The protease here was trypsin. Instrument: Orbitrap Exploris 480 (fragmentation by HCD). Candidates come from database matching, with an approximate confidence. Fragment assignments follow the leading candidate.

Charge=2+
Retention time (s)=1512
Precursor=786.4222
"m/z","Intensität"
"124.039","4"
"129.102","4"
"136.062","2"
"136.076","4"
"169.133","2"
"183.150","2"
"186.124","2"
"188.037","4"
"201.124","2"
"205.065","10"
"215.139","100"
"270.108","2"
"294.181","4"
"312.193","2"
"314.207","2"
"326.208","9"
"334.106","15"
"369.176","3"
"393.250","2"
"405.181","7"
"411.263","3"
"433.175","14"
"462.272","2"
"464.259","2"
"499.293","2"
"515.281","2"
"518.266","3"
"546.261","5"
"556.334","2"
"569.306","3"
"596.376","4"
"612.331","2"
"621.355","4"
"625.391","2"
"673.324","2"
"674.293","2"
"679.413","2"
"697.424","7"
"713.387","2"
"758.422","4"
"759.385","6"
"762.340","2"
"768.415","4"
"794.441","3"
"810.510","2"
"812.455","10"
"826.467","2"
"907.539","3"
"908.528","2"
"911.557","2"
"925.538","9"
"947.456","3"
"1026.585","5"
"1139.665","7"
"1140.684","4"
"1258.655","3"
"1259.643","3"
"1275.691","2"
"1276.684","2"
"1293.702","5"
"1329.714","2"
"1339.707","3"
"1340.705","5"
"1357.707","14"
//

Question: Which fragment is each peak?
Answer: 215.139 is y2+ | 314.207 is y3+ | 625.391 is y6+ | 810.510 is y8+ | 911.557 is y9+ | 1026.585 is y10+ | 1139.665 is y11+ | 205.065 is b2+ | 334.106 is b3+ | 433.175 is b4+ | 546.261 is b5+ | 762.340 is b7+ | 947.456 is b9+ | 1357.707 is b13+ | 270.108 is b3-CH4SO+ | 369.176 is b4-CH4SO+ | 1293.702 is b13-CH4SO+ | 1339.707 is b13-H2O+ | 405.181 is a4+ | 518.266 is a5+ | 1329.714 is a13+ | 186.124 is internal GK | 201.124 is internal TV | 294.181 is internal PIT-H2O | 312.193 is internal PIT | 411.263 is internal PITV | 1340.705 is b13-H2O+ iso1

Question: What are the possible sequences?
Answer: GM(+15.99)EVIDTGKPITVPV
ID confidence: near certain
Also possible: none found